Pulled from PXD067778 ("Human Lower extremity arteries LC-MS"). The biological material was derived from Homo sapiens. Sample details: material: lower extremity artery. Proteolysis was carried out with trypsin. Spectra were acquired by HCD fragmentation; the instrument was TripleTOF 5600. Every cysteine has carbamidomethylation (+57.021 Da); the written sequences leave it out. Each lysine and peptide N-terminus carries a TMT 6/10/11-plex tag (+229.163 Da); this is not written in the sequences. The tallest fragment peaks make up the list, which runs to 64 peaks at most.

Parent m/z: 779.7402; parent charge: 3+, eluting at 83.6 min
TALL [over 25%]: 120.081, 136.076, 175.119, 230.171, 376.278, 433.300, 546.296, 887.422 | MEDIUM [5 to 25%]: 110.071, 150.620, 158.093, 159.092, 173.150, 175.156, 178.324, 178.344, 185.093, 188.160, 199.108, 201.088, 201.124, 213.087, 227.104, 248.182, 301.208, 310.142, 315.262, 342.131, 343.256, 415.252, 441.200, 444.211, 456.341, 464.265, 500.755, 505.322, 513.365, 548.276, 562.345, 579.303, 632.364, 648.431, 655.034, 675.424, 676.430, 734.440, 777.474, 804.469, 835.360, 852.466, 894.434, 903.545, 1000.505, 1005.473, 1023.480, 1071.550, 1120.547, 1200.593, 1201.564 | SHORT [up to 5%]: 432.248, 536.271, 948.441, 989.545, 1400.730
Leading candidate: NAMPEDIAEYAVEIEGK
Estimated confidence: confident
Also possible: -
Mods: only the fixed ones
Formula: C97[13C]8H167N21[15N]2O34S
Monoisotopic mass: 2336.1976 Da
Matched intensity: 45%
Bonds covered: 12 of 16
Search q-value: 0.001
Measured neutral mass: 2336.199 Da
Order not shown by the fragments: N1-A2, P4-D6, Y10-A11
Identified fragments: immonium Y (136.076), tag ion (230.171), internal-PED (342.131), y1 (376.278), b2 (415.252), y2 (433.300), b3 (546.296), y3 (562.345), y4 (675.424), y5 (804.469), b6 (887.422), y6 (903.545), b7 (1000.505), b8 (1071.550), b9 (1200.593)